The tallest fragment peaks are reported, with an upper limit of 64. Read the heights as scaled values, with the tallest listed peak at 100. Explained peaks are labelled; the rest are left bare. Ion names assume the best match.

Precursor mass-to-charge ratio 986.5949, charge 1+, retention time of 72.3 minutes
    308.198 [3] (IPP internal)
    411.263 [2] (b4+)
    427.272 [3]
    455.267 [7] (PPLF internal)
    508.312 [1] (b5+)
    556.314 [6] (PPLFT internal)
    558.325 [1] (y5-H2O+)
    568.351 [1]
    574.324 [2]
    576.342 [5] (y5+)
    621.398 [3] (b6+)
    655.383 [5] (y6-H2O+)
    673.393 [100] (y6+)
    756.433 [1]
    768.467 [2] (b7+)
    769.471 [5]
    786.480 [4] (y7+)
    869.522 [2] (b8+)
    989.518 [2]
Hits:
* SIIPPLFTV	very strong
Mods: none; Formula: C49H79N9O12; Monoisotopic mass: 985.5848 Da; Precursor mass error: +2.8 ppm; Share of listed intensity explained: 90%; Measured neutral mass: 985.588 Da; Residues the ladder does not order: S1-I2

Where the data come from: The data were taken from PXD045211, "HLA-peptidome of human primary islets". The sample was taken from Homo sapiens. Experimental condition: material: pancreatic islets; clinical group: non-diabetic donor; treatment: none (untreated); extract: HLA class I-bound peptides (W6/32 immunoprecipitation). Note that the peptides were measured with no protease digestion. Spectra from timsTOF SCP.